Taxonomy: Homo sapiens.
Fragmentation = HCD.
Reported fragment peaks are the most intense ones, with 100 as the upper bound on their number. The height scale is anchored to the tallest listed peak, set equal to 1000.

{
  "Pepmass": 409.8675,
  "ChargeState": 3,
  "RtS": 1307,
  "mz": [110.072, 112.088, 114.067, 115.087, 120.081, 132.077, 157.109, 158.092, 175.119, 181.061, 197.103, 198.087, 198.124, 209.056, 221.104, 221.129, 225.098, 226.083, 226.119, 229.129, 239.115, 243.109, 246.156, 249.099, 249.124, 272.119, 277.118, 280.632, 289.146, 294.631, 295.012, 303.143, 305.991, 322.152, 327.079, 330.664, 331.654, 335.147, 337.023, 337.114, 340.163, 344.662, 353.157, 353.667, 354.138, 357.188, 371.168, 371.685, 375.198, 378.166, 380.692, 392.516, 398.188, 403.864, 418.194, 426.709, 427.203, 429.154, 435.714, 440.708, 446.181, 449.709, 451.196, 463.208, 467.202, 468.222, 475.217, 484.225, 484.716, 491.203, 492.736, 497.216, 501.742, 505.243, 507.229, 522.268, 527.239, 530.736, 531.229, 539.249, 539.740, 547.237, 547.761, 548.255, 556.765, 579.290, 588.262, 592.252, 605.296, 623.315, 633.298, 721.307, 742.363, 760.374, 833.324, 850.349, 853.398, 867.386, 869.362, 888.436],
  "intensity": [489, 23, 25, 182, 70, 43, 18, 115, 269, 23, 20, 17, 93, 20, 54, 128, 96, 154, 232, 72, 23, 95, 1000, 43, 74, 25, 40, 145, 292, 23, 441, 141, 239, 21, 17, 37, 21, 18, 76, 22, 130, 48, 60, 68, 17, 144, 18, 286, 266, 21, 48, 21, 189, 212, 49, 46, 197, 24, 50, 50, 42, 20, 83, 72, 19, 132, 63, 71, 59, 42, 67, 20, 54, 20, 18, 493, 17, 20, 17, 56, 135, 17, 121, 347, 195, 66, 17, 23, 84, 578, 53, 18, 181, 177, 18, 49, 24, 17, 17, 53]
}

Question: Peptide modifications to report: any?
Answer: No modifications to list.

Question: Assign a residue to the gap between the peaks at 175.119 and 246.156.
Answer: Subtraction gives 71.037, which matches the residue mass of alanine (A) (71.037).

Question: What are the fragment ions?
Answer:
175.12,y1
246.16,y2
375.20,y3
522.27,y4
623.32,y5
760.37,y6
380.69,y6^2+
888.44,y7
501.74,y8^2+
226.12,b2
340.16,b3
468.22,b4
303.14,b5^2+
353.67,b6^2+
853.40,b7
427.20,b7^2+
527.24,b9^2+
157.11,y1-18
158.09,y1-17
229.13,y2-17
357.19,y3-18
505.24,y4-17
742.36,y6-18
371.69,y6-18^2+
435.71,y7-18^2+
492.74,y8-18^2+
556.77,y9-18^2+
322.15,b3-18
451.20,b4-17
294.63,b5-17^2+
344.66,b6-18^2+
418.19,b7-18^2+
198.12,a2
403.86,precursor-18^3+
221.10,HT-18 internal
221.13,TF-28 internal
239.12,HT internal
243.11,QN internal
249.12,TF internal
277.12,FE internal
371.17,QNQ internal
378.17,TFE internal
110.07,imm(H)
112.09,imm(R-17)
120.08,imm(F)

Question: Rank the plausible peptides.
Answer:
1. PQNQHTFEAR - 99%

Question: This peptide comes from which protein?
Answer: Nucleobindin-1 (NUCB1, Q02818), residues 143 to 152.

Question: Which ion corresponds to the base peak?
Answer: m/z 246.156 is y2: the last 2 residues (AR), charge 1+.

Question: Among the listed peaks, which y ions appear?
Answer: y1, y2, y3, y4, y5, y6, y7 and y8.

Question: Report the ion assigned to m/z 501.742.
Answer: At m/z 501.742 the ion is y8^2+, which denotes the last 8 residues (NQHTFEAR), charge 2+.